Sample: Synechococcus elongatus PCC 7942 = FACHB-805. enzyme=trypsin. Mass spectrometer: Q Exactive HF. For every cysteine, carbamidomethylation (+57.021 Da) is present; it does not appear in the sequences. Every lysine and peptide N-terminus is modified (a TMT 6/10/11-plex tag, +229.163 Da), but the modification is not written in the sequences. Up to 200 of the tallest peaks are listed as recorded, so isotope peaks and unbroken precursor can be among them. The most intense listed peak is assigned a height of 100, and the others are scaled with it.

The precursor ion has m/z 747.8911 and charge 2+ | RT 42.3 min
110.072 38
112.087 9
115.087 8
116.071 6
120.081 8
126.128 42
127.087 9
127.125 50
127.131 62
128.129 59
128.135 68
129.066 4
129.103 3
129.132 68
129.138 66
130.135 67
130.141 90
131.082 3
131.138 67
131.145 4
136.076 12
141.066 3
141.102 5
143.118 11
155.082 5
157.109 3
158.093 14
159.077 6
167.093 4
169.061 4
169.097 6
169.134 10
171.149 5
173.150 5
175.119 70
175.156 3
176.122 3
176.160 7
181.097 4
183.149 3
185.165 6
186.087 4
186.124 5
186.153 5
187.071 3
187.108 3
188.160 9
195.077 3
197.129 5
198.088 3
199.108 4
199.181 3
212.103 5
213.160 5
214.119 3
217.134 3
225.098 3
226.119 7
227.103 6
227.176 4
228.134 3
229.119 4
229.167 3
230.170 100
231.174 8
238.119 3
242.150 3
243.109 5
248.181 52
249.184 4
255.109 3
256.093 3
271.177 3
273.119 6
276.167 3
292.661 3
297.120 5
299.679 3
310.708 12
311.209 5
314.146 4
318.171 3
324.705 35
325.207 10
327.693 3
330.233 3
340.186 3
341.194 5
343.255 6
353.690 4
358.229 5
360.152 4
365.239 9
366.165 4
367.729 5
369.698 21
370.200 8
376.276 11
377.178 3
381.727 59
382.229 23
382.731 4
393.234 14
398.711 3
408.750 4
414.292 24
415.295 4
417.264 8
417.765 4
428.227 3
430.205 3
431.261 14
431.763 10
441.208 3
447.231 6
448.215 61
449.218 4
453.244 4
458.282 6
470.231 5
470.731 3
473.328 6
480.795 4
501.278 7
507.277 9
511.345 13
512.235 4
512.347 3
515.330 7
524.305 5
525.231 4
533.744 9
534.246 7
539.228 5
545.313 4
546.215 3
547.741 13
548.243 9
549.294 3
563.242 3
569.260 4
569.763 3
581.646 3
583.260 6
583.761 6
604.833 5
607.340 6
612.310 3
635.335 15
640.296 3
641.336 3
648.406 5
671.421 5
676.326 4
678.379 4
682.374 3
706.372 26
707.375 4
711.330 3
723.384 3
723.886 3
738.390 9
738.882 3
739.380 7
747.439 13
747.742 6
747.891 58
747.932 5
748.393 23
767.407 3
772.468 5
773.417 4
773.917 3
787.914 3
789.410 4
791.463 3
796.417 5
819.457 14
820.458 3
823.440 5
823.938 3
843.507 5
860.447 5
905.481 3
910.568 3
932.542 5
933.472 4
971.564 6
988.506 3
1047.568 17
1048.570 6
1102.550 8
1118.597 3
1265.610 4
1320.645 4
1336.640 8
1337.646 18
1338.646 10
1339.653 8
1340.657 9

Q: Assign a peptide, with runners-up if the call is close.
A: YNQAILDASDR
Conf.: 99%

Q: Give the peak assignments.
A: 230.17 = whole tag, 130.14 = reporter, 175.12 = y1, 129.13 = reporter, 128.14 = reporter, 130.14 = reporter, 131.14 = reporter, 129.14 = reporter, 127.13 = reporter, 448.22 = y4, 128.13 = reporter, 747.89 = parent(2+), 127.13 = reporter, 126.13 = reporter, 706.37 = b4, 748.39 = parent(2+) isotope, 1047.57 = b7, 635.34 = b3, 393.23 = b1, 819.46 = b5, 158.09 = y1-17, 136.08 = Imm-Y, 112.09 = Imm-R-17, 365.24 = a1, 507.28 = b2, 1102.55 = y10, 231.17 = whole tag isotope, 739.38 = parent-17(2+), 273.12 = y2-17, 607.34 = a3, 1048.57 = b7 isotope, 932.54 = b6, 860.45 = y8, 360.15 = y3-17, 131.15 = reporter, 789.41 = y7, 676.33 = y6, 449.22 = y4 isotope, 678.38 = a4, 314.15 = int. NQA, 707.38 = b4 isotope, 157.11 = y1-18, 791.46 = a5, 430.21 = y4-18, 988.51 = y9, 563.24 = y5, 176.12 = y1 isotope, 1118.60 = b8, 377.18 = y3, 820.46 = b5 isotope, 738.88 = parent-18(2+), 546.22 = y5-17

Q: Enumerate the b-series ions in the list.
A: b1, b2, b3, b4, b5, b6, b7 and b8.